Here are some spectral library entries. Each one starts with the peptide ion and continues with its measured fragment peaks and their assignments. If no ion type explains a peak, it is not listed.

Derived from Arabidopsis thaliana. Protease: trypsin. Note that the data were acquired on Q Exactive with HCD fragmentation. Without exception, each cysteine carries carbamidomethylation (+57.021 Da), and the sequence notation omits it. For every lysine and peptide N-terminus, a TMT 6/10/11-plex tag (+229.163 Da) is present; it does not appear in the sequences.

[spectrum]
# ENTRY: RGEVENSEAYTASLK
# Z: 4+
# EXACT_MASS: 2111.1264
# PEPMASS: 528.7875
[136.075, 99] "immonium Y"
[145.096, 8] "TA-CO internal"
[159.076, 3] "AS internal"
[173.092, 4] "TA internal"
[230.169, 26] "cleaved tag"
[247.107, 5] "YT-H2O internal"
[265.118, 4] "YT internal"
[376.274, 74] "y(1)"
[400.722, 6] "b(5)++"
[457.746, 13] "b(6)++"
[489.359, 23] "y(2)"
[492.256, 11] "b(7)-H2O++"
[501.263, 32] "b(7)++"
[556.778, 11] "b(8)-H2O++"
[558.382, 3] "y(3)-H2O"
[565.783, 100] "b(8)++"
[576.389, 44] "y(3)"
[592.298, 5] "b(9)-H2O++"
[601.302, 82] "b(9)++"
[629.422, 5] "y(4)-H2O"
[647.426, 18] "y(4)"
[682.835, 15] "b(10)++"
[724.351, 18] "b(11)-H2O++"
[730.464, 3] "y(5)-H2O"
[748.474, 7] "y(5)"
[914.485, 3] "b(6)"
[1130.558, 8] "b(8)"
[1173.608, 3] "a(9)"
[1201.600, 11] "b(9)"
How sure: high, 99%

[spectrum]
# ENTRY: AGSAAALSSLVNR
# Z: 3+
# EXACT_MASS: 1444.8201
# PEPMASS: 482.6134
[112.087, 4] "immonium R-NH3"
[147.076, 3] "SS-CO internal"
[157.133, 7] "AL-CO internal"
[158.091, 5] "y(1)-NH3"
[173.128, 8] "LS-CO internal"
[175.071, 2] "SS internal"
[175.118, 24] "y(1)"
[183.112, 3] "LS-H2O internal"
[185.128, 2] "AL internal"
[201.122, 7] "LS internal"
[214.117, 3] "VN internal"
[230.169, 15] "cleaved tag"
[270.143, 10] "LSS-H2O internal"
[272.133, 14] "y(2)-NH3"
[273.212, 2] "a(1)"
[288.154, 6] "LSS internal"
[289.160, 9] "y(2)"
[301.205, 4] "b(1)"
[358.227, 3] "b(2)"
[371.200, 5] "y(3)-NH3"
[388.229, 25] "y(3)"
[417.268, 2] "a(3)"
[427.247, 3] "b(3)-H2O"
[445.258, 15] "b(3)"
[488.303, 12] "a(4)"
[498.287, 3] "b(4)-H2O"
[501.313, 15] "y(4)"
[516.296, 59] "b(4)"
[559.336, 14] "a(5)"
[570.333, 3] "y(5)-H2O"
[587.332, 100] "b(5)"
[630.377, 11] "a(6)"
[657.365, 8] "y(6)-H2O"
[658.369, 91] "b(6)"
[675.375, 68] "y(6)"
[770.450, 4] "y(7)-H2O"
[771.451, 6] "b(7)"
[788.461, 14] "y(7)"
[840.476, 2] "b(8)-H2O"
[859.499, 5] "y(8)"
[927.502, 2] "b(9)-H2O"
How sure: high, 99%

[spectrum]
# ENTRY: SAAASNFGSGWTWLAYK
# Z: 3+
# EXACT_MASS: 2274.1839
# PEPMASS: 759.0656
[120.080, 59] "immonium F"
[136.075, 20] "immonium Y"
[159.076, 4] "AS internal"
[159.091, 100] "immonium W"
[230.169, 59] "cleaved tag"
[260.139, 7] "WT-CO internal"
[270.122, 4] "WT-H2O internal"
[272.174, 6] "WL-CO internal"
[288.134, 10] "WT internal"
[300.169, 7] "WL internal"
[376.274, 64] "y(1)"
[388.237, 7] "b(2)"
[459.274, 15] "b(3)"
[530.310, 25] "b(4)"
[539.336, 68] "y(2)"
[599.335, 4] "b(5)-H2O"
[610.375, 75] "y(3)"
[703.390, 5] "a(6)"
[713.376, 7] "b(6)-H2O"
[723.457, 36] "y(4)"
[731.384, 48] "b(6)"
[850.452, 7] "a(7)"
[878.452, 16] "b(7)"
[909.537, 22] "y(5)"
[935.472, 15] "b(8)"
[1010.576, 12] "y(6)"
[1011.594, 5] "y(6) isotope"
[1022.497, 13] "b(9)"
[1023.517, 8] "b(9) isotope"
[1079.526, 33] "b(10)"
[1348.635, 6] "b(12)-H2O"
[1349.655, 6] "b(12)-H2O isotope"
How sure: high, 99%

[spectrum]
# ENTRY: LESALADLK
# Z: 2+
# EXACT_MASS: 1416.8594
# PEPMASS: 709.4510
[230.174, 100] "cleaved tag"
[315.264, 15] "a(1)"
[343.259, 19] "b(1)"
[376.282, 33] "y(1)"
[444.309, 6] "a(2)"
[472.304, 17] "b(2)"
[489.368, 40] "y(2)"
[559.340, 11] "b(3)"
[602.376, 6] "a(4)"
[604.393, 10] "y(3)"
[630.378, 16] "b(4)"
[675.440, 9] "y(4)"
[700.946, 4] "prec-NH3++"
[701.448, 5] "prec-NH3++ isotope"
[743.456, 12] "b(5)"
[788.524, 6] "y(5)"
[789.524, 6] "y(5) isotope"
[814.504, 6] "b(6)"
[929.531, 20] "b(7)"
[946.586, 5] "y(7)"
[1075.637, 4] "y(8)"
How sure: high, 99%

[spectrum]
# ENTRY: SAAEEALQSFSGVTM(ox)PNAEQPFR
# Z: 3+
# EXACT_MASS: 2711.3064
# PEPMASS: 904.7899
[120.083, 30] "immonium F"
[175.122, 12] "y(1)"
[212.108, 7] "PN internal"
[230.174, 24] "cleaved tag"
[242.154, 7] "LQ internal"
[283.147, 6] "PNA internal"
[402.219, 5] "y(3)-NH3"
[412.189, 6] "PNAE internal"
[419.246, 23] "y(3)"
[459.285, 10] "b(3)"
[479.748, 6] "y(8)++"
[530.283, 5] "y(4)-NH3"
[540.254, 9] "PNAEQ internal"
[547.307, 13] "y(4)"
[588.328, 20] "b(4)"
[676.351, 8] "y(5)"
[689.388, 5] "a(5)"
[717.374, 62] "b(5)"
[747.395, 7] "y(6)"
[760.411, 7] "a(6)"
[788.412, 100] "b(6)"
[873.500, 5] "a(7)"
[901.496, 51] "b(7)"
[958.490, 80] "y(8)"
[1029.559, 19] "b(8)"
[1041.538, 13] "y(9)-CH4SO"
[1098.579, 11] "b(9)-H2O"
[1116.599, 14] "b(9)"
[1142.577, 27] "y(10)-CH4SO"
[1206.581, 9] "y(10)"
[1298.662, 11] "y(12)-CH4SO"
[1385.715, 11] "y(13)-CH4SO"
[1407.711, 6] "b(12)"
[1449.703, 6] "y(13)"
How sure: high, 99%

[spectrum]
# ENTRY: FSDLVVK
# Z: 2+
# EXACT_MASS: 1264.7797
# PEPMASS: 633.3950
[120.080, 17] "immonium F"
[230.169, 100] "cleaved tag"
[349.243, 9] "a(1)"
[376.273, 46] "y(1)"
[377.236, 8] "b(1)"
[436.281, 3] "a(2)"
[464.269, 3] "b(2)"
[475.342, 12] "y(2)"
[574.410, 7] "y(3)"
[579.294, 27] "b(3)"
[624.892, 3] "prec-NH3++"
[664.386, 3] "a(4)"
[687.499, 13] "y(4)"
[692.381, 13] "b(4)"
[791.448, 15] "b(5)"
[802.524, 6] "y(5)"
[889.554, 8] "y(6)"
How sure: high, 99%